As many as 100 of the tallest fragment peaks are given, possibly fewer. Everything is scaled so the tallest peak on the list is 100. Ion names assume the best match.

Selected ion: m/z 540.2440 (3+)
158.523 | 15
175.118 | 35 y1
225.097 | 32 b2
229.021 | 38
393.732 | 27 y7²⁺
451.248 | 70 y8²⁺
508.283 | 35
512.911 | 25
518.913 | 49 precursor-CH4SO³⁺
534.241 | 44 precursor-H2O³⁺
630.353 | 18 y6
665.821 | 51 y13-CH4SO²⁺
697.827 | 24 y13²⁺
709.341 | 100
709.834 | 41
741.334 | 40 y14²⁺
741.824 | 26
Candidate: HSSGSM(+15.99)DDRPSLSAR (prob. 0.90)
Modified residues: oxidation on M6 | Elemental formula: C62H103N23O26S | Bonds covered: 6 of 14 | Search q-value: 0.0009 | Species: Homo sapiens | Neutral mass: 1617.710 Da | Order not fixed by the main ion series: S3-D7, P10-A14

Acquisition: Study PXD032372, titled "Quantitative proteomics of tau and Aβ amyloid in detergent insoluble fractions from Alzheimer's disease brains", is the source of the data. The sample was sourced from Homo sapiens. The sample: material: frontal cortex; clinical group: Alzheimer's disease. Enzyme: trypsin. Instrument: Orbitrap Eclipse; fragmentation: HCD.